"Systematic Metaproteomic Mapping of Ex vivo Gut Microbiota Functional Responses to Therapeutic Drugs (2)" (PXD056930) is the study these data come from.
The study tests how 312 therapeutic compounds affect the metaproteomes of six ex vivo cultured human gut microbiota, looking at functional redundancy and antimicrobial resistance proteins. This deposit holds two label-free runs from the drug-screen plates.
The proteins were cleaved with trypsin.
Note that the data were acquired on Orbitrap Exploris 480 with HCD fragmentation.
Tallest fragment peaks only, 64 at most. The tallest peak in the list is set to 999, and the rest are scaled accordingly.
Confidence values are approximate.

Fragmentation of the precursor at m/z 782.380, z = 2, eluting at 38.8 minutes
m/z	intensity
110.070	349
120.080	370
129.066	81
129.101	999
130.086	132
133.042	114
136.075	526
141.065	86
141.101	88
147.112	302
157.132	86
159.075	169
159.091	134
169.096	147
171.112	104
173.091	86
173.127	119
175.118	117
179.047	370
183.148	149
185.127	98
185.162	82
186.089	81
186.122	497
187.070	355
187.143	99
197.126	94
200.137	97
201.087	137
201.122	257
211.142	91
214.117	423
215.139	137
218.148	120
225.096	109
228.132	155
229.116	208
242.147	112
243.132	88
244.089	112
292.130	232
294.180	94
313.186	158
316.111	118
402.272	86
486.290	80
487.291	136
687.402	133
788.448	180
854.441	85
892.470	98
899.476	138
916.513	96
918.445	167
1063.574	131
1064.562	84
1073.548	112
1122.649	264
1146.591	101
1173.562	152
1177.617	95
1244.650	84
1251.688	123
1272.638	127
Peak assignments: 147.11: y(1), 218.15: y(2), 402.27: y(4), 687.40: y(7), 788.45: y(8), 916.51: y(9), 1063.57: y(10), 1177.62: y(11), 187.07: b(2), 316.11: b(3), 129.10: y(1)-H2O, 130.09: y(1)-NH3, 200.14: y(2)-H2O, 201.12: y(2)-NH3, 899.48: y(9)-NH3, 159.08: a(2), 120.08: immonium F
Candidate: GEEANFQTGLDALAK (good)
Calculated mass: 1562.7577 Da
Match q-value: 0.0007
Measured neutral mass: 1562.745 Da
Order not shown by the fragments: G1-E2, G9-D11, A12-L13